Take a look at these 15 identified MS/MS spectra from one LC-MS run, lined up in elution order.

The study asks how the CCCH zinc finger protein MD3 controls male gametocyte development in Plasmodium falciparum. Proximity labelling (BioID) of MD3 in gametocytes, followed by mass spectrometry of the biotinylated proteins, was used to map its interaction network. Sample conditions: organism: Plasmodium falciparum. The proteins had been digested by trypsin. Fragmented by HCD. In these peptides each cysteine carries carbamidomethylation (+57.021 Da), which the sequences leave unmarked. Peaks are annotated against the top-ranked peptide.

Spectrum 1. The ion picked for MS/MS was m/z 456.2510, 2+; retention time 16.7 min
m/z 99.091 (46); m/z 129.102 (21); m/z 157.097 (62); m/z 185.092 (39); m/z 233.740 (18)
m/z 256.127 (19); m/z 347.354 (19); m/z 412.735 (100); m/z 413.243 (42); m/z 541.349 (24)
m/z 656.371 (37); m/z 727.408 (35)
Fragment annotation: 656.371 = y6 | 727.408 = y7 +A | 412.735 = y8 2+ +P | 185.092 = b2 +SP | 256.127 = b3 +A | 157.097 = a2
Leading candidate: SPAAPEALR, strong
Elemental formula: C39H66N12O13
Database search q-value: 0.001

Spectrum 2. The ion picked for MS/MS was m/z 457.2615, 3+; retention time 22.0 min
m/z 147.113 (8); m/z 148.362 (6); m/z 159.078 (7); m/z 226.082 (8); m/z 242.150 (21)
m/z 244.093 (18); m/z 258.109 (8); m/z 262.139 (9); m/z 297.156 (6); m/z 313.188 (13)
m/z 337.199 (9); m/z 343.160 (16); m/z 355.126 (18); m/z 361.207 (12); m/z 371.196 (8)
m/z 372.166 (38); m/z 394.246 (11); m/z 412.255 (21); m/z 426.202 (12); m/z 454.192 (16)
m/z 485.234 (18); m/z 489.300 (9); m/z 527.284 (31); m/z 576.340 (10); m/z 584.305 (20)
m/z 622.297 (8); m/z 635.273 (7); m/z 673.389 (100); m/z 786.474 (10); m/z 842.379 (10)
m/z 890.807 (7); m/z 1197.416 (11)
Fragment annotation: 147.113 = y1 +K | 262.139 = y2 +D | 361.207 = y3 +V | 489.300 = y4 +K | 576.340 = y5 +S | 673.389 = y6 +P | 337.199 = y6 2+ | 786.474 = y7 +I | 242.150 = b2 +IQ | 371.196 = b3 +E | 485.234 = b4 +N | 584.305 = b5 +V | 226.082 = internal EN-H2O | 244.093 = internal EN | 258.109 = internal QE | 313.188 = internal PSK | 343.160 = internal ENV | 412.255 = internal PSKV | 527.284 = internal PSKVD
Leading candidate: IQENVIPSKVDK, very strong
Elemental formula: C60H104N16O20
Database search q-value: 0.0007

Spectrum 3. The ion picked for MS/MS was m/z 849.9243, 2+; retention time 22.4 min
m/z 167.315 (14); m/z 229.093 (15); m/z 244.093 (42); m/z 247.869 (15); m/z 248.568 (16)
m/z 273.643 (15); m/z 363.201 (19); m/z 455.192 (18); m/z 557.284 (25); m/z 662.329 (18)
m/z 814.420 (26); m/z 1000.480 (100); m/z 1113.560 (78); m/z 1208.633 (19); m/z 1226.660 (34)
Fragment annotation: 363.201 = y3 +STR | 814.420 = y7 | 1000.480 = y9 +GE | 1113.560 = y10 +L | 557.284 = y10 2+ | 1226.660 = y11 +L | 244.093 = b2 +NE | 1208.633 = y11-H2O | 455.192 = b4-H2O
Leading candidate: NETQLLGEHTNVSTR, strong
Elemental formula: C69H115N23O27
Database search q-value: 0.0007

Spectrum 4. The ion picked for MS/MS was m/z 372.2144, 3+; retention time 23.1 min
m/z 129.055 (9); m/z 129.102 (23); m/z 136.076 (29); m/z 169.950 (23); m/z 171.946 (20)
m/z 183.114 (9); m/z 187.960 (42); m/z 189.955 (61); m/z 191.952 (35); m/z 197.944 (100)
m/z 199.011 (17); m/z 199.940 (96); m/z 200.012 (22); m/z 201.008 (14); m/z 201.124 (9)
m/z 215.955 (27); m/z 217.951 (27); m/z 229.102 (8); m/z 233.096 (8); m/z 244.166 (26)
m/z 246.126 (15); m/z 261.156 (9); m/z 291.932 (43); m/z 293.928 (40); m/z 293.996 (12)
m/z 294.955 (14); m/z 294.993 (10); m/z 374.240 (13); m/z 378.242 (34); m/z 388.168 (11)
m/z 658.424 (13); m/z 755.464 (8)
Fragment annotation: 261.156 = y3 +GGK | 374.240 = y4 +I | 658.424 = y7 +GKV | 378.242 = y8 2+ +P | 129.102 = y1-H2O | 233.096 = a2
Leading candidate: MEVPGKVIGGK, strong
Elemental formula: C49H87N13O14S
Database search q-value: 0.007

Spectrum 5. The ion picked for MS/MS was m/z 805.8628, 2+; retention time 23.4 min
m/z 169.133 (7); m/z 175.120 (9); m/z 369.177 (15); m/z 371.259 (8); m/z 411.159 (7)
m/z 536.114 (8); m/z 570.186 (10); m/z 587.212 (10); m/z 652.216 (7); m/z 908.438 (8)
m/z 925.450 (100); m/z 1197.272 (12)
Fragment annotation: 175.120 = y1 +R | 925.450 = y7 | 587.212 = b5 | 908.438 = y7-NH3 | 570.186 = b5-NH3
Leading candidate: DENNNVPYNYNVR, strong
Elemental formula: C68H99N21O25
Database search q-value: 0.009

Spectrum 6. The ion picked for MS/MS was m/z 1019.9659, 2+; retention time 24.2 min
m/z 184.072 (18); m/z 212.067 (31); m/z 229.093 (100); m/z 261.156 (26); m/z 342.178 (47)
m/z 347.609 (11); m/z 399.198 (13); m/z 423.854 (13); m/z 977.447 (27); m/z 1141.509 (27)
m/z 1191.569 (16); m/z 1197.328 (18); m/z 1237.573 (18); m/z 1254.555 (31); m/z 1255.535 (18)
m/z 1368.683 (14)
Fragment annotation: 261.156 = y2 +NK | 977.447 = y8 | 1254.555 = y10 +NY | 229.093 = b2 +NN | 342.178 = b3 +I | 212.067 = b2-NH3
Leading candidate: NNITDNLNYNNNM(+15.99)NINK, strong
Elemental formula: C82H131N27O32S
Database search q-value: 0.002

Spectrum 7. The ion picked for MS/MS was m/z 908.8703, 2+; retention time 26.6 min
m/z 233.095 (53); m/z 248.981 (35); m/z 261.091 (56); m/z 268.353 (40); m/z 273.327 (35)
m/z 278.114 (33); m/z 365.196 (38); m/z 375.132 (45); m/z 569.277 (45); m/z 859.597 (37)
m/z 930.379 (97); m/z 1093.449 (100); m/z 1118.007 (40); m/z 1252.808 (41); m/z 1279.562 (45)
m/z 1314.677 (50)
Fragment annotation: 569.277 = y4 | 930.379 = y7 +SCN | 1093.449 = y8 +Y | 1279.562 = y10 +SV | 261.091 = b2 +ME | 375.132 = b3 +N | 233.095 = a2 | 278.114 = internal NY
Leading candidate: MENYSVYSCNYQMK, strong
Elemental formula: C77H113N19O26S3
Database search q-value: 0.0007

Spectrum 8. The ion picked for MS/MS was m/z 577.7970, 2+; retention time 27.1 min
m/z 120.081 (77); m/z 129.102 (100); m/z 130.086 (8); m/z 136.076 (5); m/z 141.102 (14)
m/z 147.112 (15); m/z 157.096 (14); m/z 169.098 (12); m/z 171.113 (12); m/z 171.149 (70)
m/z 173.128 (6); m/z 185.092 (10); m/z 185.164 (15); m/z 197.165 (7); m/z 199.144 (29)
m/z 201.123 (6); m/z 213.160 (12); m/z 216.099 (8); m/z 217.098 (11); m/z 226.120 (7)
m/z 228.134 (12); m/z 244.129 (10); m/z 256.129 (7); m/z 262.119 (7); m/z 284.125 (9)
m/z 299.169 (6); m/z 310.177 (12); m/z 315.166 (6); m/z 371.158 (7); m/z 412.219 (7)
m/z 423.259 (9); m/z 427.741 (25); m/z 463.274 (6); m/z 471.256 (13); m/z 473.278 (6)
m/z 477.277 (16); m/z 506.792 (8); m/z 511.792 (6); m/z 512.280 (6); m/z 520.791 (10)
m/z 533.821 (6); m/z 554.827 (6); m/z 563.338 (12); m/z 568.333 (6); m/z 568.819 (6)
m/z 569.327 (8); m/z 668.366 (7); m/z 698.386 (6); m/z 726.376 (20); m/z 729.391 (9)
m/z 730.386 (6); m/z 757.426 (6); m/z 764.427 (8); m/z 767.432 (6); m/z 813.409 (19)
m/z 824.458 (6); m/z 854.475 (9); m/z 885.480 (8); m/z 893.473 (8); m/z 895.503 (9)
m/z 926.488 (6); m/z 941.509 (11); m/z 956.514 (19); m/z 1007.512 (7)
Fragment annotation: 147.112 = y1 +K | 310.177 = y2 +Y | 423.259 = y3 +L | 764.427 = y6 +NNI | 893.473 = y7 +E | 1007.512 = y8 +N | 262.119 = b2 +FN | 129.102 = y1-H2O | 130.086 = y1-NH3 | 120.081 = immonium F | 136.076 = immonium Y
Leading candidate: FNENNILYK, very strong
Elemental formula: C53H79N13O16
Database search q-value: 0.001

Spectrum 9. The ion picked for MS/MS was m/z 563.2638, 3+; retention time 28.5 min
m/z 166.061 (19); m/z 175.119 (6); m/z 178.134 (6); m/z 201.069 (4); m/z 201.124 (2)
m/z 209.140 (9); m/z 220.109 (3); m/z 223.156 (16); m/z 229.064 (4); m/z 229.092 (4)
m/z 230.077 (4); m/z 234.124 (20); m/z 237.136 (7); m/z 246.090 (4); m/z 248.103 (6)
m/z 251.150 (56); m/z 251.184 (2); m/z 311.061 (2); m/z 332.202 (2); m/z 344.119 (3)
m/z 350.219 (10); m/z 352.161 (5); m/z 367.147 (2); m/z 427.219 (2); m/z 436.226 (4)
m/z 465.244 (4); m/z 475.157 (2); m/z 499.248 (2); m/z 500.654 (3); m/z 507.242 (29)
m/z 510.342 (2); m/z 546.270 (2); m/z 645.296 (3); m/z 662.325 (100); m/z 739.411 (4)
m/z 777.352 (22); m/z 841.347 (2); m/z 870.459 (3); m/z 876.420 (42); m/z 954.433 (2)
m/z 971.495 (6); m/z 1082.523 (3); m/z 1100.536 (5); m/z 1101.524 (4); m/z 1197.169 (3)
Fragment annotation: 510.342 = y4 | 739.411 = y6 +ND | 870.459 = y7 +M | 971.495 = y8 +T | 1100.536 = y9 +E | 246.090 = b2 +MN | 475.157 = b4 +ND | 427.219 = y7-NH3 2+ | 1082.523 = y9-H2O | 229.064 = b2-NH3
Leading candidate: MNNDIETMNDHLLK, strong
Elemental formula: C69H114N20O25S2
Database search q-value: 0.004
Probably mixed in: LHVDPENFR (2+), giving 175.119 = y1 | 251.150 = b2 | 350.219 = b3 | 436.226 = y3 | 465.244 = b4 | 662.325 = y5 | 777.352 = y6 | 876.420 = y7

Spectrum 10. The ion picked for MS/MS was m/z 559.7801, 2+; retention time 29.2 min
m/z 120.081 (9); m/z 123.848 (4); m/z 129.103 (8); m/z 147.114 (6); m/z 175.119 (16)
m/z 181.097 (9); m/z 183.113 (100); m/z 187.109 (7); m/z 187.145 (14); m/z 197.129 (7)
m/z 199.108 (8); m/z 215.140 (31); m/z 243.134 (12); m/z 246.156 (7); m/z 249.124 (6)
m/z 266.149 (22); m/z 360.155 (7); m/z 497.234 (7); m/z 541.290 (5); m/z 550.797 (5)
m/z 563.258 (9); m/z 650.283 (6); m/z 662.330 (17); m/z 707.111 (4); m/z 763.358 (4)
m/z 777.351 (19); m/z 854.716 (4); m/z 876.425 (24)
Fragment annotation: 175.119 = y1 +R | 563.258 = y4 +CLD | 662.330 = y5 +V | 777.351 = y6 +D | 876.425 = y7 +V | 243.134 = b2 +EI | 215.140 = a2
Leading candidate: EIVDVCLDR, very strong
Elemental formula: C46H79N13O17S
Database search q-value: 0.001

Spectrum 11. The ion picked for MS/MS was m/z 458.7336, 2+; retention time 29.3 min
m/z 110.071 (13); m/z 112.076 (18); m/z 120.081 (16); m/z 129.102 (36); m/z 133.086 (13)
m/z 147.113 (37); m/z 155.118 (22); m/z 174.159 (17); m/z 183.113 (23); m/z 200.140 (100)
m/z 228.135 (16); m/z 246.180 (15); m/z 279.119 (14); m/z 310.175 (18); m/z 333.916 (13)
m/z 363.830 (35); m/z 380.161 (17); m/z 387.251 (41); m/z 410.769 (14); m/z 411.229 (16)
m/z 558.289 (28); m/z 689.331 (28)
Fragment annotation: 147.113 = y1 +K | 310.175 = y2 +Y | 411.229 = y3 +T | 558.289 = y4 +F | 689.331 = y5 +M | 228.135 = b2 +NI | 129.102 = y1-H2O | 200.140 = a2 | 279.119 = internal MF | 380.161 = internal MFT | 120.081 = immonium F
Leading candidate: NIMFTYK, very strong
Elemental formula: C43H65N9O11S
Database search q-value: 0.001

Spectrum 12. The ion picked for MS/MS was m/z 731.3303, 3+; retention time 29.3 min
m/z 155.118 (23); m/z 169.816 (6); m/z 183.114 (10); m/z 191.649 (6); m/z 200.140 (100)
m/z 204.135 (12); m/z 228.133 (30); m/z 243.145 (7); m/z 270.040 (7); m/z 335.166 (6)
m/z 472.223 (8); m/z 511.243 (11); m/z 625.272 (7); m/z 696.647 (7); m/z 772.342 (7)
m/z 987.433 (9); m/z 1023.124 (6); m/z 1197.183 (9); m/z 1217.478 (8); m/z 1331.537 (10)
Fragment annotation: 204.135 = y2 +GK | 511.243 = y4 +CF | 625.272 = y5 +N | 772.342 = y6 +F | 987.433 = y8 +TN | 1217.478 = y10 +DD | 1331.537 = y11 +N | 228.133 = b2 +NI | 200.140 = a2 | 243.145 = internal NK
Leading candidate: NILYDNKNDDTNFNCFGK, strong
Elemental formula: C94H138N26O33S
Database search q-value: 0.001

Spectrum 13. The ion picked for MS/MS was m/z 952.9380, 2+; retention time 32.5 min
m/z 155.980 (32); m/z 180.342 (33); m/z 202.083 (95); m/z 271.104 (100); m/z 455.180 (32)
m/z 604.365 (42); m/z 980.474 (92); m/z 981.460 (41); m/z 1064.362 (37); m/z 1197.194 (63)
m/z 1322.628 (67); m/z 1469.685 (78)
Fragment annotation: 604.365 = y5 | 980.474 = y8 +SCE | 1322.628 = y11 +DNI | 1469.685 = y12 +F | 202.083 = b2 +NS | 271.104 = b3-H2O
Leading candidate: NSSFFDNISCETLDKK, strong
Elemental formula: C81H125N21O30S
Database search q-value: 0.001

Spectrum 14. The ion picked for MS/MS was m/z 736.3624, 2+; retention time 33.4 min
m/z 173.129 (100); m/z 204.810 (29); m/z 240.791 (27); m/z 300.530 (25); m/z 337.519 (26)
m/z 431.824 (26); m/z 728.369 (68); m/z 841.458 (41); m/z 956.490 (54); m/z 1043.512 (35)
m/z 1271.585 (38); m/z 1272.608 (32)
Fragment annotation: 728.369 = y5 | 841.458 = y6 +I | 956.490 = y7 +D | 1043.512 = y8 +S | 1271.585 = y10 +NN | 173.129 = a2
Leading candidate: SINNSDIYNYLR, strong
Elemental formula: C64H98N18O22
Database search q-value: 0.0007

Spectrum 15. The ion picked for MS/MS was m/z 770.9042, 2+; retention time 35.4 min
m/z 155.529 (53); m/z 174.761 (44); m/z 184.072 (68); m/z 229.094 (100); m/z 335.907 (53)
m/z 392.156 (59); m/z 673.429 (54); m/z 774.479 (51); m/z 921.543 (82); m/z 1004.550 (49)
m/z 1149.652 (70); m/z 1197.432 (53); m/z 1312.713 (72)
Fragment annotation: 673.429 = y6 | 774.479 = y7 +T | 921.543 = y8 +F | 1149.652 = y10 +DI | 1312.713 = y11 +Y | 229.094 = b2 +NN | 392.156 = b3 +Y
Leading candidate: NNYDIFTLGDIKK, strong
Elemental formula: C70H109N17O22
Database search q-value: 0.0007